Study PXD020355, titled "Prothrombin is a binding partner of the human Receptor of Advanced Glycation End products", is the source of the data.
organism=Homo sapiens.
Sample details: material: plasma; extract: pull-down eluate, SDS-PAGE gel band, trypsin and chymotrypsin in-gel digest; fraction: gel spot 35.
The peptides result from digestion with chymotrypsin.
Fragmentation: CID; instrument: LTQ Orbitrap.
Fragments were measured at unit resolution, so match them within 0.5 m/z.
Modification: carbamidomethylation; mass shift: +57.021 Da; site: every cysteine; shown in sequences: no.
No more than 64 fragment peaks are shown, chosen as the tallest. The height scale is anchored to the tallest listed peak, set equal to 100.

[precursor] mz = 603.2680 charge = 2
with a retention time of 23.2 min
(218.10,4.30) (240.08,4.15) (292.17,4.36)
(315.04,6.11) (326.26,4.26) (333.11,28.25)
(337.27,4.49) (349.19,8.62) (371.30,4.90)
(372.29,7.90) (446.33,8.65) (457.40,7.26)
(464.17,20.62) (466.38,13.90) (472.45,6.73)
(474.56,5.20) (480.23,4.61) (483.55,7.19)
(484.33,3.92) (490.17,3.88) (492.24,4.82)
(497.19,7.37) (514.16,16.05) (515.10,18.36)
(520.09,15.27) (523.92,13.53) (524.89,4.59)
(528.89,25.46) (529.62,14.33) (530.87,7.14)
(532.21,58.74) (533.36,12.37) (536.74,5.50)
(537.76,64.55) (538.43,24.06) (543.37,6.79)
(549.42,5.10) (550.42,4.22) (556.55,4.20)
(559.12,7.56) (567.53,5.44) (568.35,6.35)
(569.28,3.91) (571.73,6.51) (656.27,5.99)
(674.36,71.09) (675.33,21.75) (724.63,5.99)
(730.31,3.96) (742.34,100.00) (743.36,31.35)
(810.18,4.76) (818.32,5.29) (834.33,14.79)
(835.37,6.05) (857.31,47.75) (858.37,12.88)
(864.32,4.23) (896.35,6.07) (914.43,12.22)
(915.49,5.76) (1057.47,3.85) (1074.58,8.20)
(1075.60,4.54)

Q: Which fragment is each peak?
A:
ion	m/z
b(6)	742.34
y(6)	674.36
b(9)^2	537.76
b(4)	532.21
b(7)	857.31
b(6) isotope	743.36
y(6) isotope	675.33
y(4)	464.17
b(4)-17	515.10
b(4)-18	514.16
y(7)	834.33
b(7) isotope	858.37
b(4) isotope	533.36
b(8)	914.43
y(3)	349.19
b(9)	1074.58
b(3)	372.29
b(8)-18	896.35
y(7) isotope	835.37
y(6)-18	656.27
b(8) isotope	915.49
b(9) isotope	1075.60
y(2)	292.17
b(2)-17	240.08
b(9)-17	1057.47

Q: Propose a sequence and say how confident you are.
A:
- KQDCPIDGCL 99%